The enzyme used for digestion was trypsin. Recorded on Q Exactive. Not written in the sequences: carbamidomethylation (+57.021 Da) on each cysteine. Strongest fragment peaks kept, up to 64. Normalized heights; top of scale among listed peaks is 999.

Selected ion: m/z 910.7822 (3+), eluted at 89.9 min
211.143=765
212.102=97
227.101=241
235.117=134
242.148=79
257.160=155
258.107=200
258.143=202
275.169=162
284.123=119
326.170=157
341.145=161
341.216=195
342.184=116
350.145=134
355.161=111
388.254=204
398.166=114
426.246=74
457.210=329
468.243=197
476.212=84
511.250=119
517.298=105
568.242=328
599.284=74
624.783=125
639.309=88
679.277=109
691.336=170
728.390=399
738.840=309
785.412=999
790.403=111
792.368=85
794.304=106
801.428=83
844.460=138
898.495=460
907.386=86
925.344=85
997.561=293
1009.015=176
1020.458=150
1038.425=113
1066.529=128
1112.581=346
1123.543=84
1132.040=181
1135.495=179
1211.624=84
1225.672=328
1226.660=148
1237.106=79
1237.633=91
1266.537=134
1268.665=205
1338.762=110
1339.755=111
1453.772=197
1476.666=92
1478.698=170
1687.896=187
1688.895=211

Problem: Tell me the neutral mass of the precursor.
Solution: 2729.325 Da, which is the difference m/z − 1.00728 multiplied by 3.

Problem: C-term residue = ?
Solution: K, lysine.

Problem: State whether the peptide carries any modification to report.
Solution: No, none.

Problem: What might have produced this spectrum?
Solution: AGEPLMDGSANPHDILDVLGPNELQK
How sure: 99%

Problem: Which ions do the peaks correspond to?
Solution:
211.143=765 [PL internal]
212.102=97 [NP internal]
227.101=241 [EP internal]
235.117=134 [PH internal]
242.148=79 [LQ internal]
257.160=155 [y2-H2O+]
258.107=200 [b3+]
258.143=202 [y2-NH3+]
275.169=162 [y2+]
284.123=119 [GEP internal]
326.170=157 [unassigned]
341.145=161 [PNE internal]
341.216=195 [unassigned]
342.184=116 [PLM internal]
350.145=134 [PHD internal]
355.161=111 [b4+]
388.254=204 [y3+]
398.166=114 [GPNE internal]
426.246=74 [unassigned]
457.210=329 [PLMD internal]
468.243=197 [b5+]
476.212=84 [unassigned]
511.250=119 [unassigned]
517.298=105 [y4+]
568.242=328 [unassigned]
599.284=74 [b6+]
624.783=125 [unassigned]
639.309=88 [unassigned]
679.277=109 [unassigned]
691.336=170 [PHDILD internal]
728.390=399 [y6+]
738.840=309 [unassigned]
785.412=999 [y7+]
790.403=111 [unassigned]
792.368=85 [unassigned]
794.304=106 [unassigned]
801.428=83 [unassigned]
844.460=138 [y15++]
898.495=460 [y8+]
907.386=86 [unassigned]
925.344=85 [unassigned]
997.561=293 [y9+]
1009.015=176 [y19++]
1020.458=150 [unassigned]
1038.425=113 [unassigned]
1066.529=128 [y20++]
1112.581=346 [y10+]
1123.543=84 [y21-NH3++]
1132.040=181 [y21++]
1135.495=179 [unassigned]
1211.624=84 [unassigned]
1225.672=328 [y11+]
1226.660=148 [unassigned]
1237.106=79 [y23++]
1237.633=91 [unassigned]
1266.537=134 [unassigned]
1268.665=205 [unassigned]
1338.762=110 [y12+]
1339.755=111 [y12+ isotope]
1453.772=197 [y13+]
1476.666=92 [unassigned]
1478.698=170 [unassigned]
1687.896=187 [y15+]
1688.895=211 [y15+ isotope]

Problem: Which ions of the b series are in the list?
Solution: b3, b4, b5 and b6.

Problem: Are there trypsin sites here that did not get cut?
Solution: There are none.

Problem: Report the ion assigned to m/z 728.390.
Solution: The m/z 728.390 peak is y6+, meaning the last 6 residues (PNELQK), charge 1+.

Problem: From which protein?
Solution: DNA-directed RNA polymerase subunit beta' (rpoC, A0A0K2G9J9), residues 1195 to 1220.